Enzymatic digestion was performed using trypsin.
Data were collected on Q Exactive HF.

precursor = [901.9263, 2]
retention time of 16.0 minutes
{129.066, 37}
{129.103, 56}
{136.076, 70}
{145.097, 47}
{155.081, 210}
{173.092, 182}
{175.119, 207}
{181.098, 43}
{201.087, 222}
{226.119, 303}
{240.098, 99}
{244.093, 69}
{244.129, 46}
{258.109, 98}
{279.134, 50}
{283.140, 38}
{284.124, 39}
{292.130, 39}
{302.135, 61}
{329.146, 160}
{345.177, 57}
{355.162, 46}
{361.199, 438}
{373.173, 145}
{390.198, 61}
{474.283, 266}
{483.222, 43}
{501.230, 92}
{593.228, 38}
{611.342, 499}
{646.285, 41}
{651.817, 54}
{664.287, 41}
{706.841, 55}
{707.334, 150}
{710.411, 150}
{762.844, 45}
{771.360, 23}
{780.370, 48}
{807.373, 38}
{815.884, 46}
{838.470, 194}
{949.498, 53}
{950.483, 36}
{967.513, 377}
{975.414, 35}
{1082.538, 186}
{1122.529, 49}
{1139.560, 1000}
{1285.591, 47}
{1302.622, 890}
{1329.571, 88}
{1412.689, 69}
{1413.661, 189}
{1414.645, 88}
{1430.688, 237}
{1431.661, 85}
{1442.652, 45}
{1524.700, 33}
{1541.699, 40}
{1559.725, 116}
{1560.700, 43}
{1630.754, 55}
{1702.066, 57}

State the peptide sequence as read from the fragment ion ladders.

Neutral precursor mass: 1801.838 Da, from m/z 901.9263 at charge 2+.

y series, reading in from the C-terminus, initial value water plus a proton (19.018):
y1 175.119: +156.101 = R
y2 361.199: +186.080 = W
y3 474.283: +113.084 = L/I
y4 611.342: +137.059 = H
y5 710.411: +99.069 = V
y6 838.470: +128.059 = Q
y7 967.513: +129.043 = E
y8 1082.538: +115.025 = D
y9 1139.560: +57.022 = G
y10 1302.622: +163.062 = Y
y11 1430.688: +128.066 = Q
y12 1559.725: +129.037 = E
y13 1630.754: +71.029 = A
End of the y ladder to MH+: 172.09 = a gap that could be A + T

The b series goes from the N-terminus, and its starting value is a proton (1.007):
b2 173.092: +172.085 = a gap that could be A + T
b3 244.129: +71.037 = A
b4 373.173: +129.044 = E
b5 501.230: +128.057 = Q
b6 664.287: +163.057 = Y
b? 1329.571: +665.284 = an unread stretch
b? 1442.652: +113.081 = L/I
Delta (MH+ - H2O - last b): 342.18 = a gap that could be R + W

Combined: <gap 172.085>AEQYGDEQVHLWR. These steps give only the mass of each gap. L = Leu or Ile.

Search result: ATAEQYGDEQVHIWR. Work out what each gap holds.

172.085 = AT (calculated 172.085)
Its calculated mass is 1801.838 Da, and the precursor gives 1801.838.

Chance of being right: 0.99
Ions assigned: 136.08 immonium Y; 145.10 a2; 155.08 b2-H2O; 173.09 b2; 175.12 y1; 201.09 int AE; 226.12 b3-H2O; 240.10 int EQ-H2O; 244.13 b3; 258.11 int EQ; 284.12 int TAE-H2O; 292.13 int QY; 302.14 int TAE; 329.15 int AEQ; 345.18 a4; 355.16 b4-H2O; 361.20 y2; 373.17 b4; 474.28 y3; 483.22 b5-H2O; 501.23 b5; 611.34 y4; 646.29 b6-H2O; 651.82 y10++; 664.29 b6; 706.84 y11-H2O++; 707.33 y11-NH3++; 710.41 y5; 771.36 y12-H2O++; 780.37 y12++; 807.37 y13-NH3++; 815.88 y13++; 838.47 y6; 949.50 y7-H2O; 950.48 y7-NH3; 967.51 y7; 1082.54 y8; 1122.53 y9-NH3; 1139.56 y9; 1285.59 y10-NH3; 1302.62 y10; 1329.57 b12; 1413.66 y11-NH3; 1430.69 y11; 1442.65 b13; 1559.73 y12; 1630.75 y13